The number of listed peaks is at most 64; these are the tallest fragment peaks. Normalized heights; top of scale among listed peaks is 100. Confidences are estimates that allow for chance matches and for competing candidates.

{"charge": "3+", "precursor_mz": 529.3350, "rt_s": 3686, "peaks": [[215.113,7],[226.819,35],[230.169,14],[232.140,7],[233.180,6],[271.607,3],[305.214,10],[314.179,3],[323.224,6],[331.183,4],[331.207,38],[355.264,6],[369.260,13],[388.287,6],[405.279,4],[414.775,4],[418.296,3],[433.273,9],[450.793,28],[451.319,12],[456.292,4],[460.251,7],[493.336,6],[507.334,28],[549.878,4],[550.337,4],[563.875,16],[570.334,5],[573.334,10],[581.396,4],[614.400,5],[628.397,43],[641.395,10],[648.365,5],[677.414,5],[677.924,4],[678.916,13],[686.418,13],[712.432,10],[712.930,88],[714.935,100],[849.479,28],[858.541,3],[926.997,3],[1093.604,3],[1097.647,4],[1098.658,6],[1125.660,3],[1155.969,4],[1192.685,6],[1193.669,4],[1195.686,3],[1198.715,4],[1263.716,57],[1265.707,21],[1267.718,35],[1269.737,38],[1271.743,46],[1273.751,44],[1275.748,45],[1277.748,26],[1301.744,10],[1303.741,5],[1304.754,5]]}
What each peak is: y(2) at 232.14, y(3) at 331.21, y(4) at 460.25, y(5) at 573.33, y(6) at 686.42, y(7) at 849.48, b(1)++ at 369.26, b(2)++ at 450.79, b(3)++ at 507.33, b(4)++ at 563.88, b(5)++ at 628.40, b(6)++ at 677.92, y(2)-NH3 at 215.11, y(3)-NH3 at 314.18, tag ion at 305.21
Potential peptides:
#1 [+304.2071]-K[+304.2071]YLIEVGR | 0.99
PTMs: a TMTpro tag on the N-terminus and a TMTpro tag on K1 | Chemical formula: C61[13C]14H126N14[15N]4O18 | Error: -1.1 ppm | Matched intensity: 25% | From protein: FecR protein domain-containing protein (Bd3031, Q6MIW4) | Order not shown by the fragments: G7-R8

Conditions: Origin (species): Bdellovibrio bacteriovorus HD100. Conditions of this sample: strain: HD100 and K-12 MG1655; material: cell pellet; genotype: wild type; medium: Ca/HEPES buffer. The digesting enzyme was trypsin. Spectrometer: Orbitrap Fusion Lumos.